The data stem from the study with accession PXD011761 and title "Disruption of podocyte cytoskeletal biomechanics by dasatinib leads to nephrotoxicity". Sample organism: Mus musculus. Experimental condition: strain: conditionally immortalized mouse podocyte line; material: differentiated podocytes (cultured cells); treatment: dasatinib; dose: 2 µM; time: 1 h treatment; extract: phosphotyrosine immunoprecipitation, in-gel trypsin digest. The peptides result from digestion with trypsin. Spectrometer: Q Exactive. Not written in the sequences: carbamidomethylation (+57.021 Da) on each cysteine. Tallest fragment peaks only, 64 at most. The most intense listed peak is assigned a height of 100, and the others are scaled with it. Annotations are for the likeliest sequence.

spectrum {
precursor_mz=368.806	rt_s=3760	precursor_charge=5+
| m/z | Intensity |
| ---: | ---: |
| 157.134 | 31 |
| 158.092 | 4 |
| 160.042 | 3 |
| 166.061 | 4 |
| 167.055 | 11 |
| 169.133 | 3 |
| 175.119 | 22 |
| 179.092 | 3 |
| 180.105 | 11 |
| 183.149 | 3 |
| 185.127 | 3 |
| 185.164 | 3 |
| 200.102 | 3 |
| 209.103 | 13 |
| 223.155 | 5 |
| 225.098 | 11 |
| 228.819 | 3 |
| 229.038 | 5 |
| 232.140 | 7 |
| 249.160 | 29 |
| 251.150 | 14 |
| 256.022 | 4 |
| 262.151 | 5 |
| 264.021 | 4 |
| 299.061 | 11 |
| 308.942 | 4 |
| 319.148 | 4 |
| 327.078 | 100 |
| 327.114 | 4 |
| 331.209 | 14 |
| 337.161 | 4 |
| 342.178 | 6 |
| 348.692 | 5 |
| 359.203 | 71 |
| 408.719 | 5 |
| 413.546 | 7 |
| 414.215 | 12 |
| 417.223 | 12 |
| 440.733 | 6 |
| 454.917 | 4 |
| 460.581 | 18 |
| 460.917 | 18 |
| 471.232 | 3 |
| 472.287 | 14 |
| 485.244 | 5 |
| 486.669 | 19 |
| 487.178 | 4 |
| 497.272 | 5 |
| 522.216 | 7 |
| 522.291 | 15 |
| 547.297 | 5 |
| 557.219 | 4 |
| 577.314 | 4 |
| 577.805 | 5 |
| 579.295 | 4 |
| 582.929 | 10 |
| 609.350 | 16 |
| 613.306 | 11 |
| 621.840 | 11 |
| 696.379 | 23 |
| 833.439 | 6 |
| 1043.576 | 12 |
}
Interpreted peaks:
mz,ion
157.134,a2
158.092,y1-NH3
175.119,y1
180.105,y3²⁺
185.127,b2
200.102,int(AQ)
209.103,int(HA)
223.155,int(IH-CO)
225.098,int(HS)
251.150,int(IH)
262.151,y2
337.161,int(HAQ)
342.178,y3-NH3
348.692,y6²⁺
359.203,y3
414.215,int(YIH)
417.223,y7²⁺
460.581,y12³⁺
460.917,y12³⁺ isotope
472.287,y4
522.291,y9²⁺
577.314,y10-H2O²⁺
577.805,y10-NH3²⁺
609.350,y5
621.840,y11²⁺
696.379,y6
833.439,y7
1043.576,y9
Possible identities: {"ALYIHAQPLHSHLPSR": "near certain"}
Molecular formula: C84H130N26O21; Bond coverage: 11 of 15; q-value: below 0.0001; Source protein: Caspase recruitment domain-containing protein 19 (Card19, Q9D1I2); Organism: Mus musculus; Precursor neutral mass: 1838.994 Da; Stretches of unproven order: A1-L2, Y3-I4, A6-Q7, P8-L9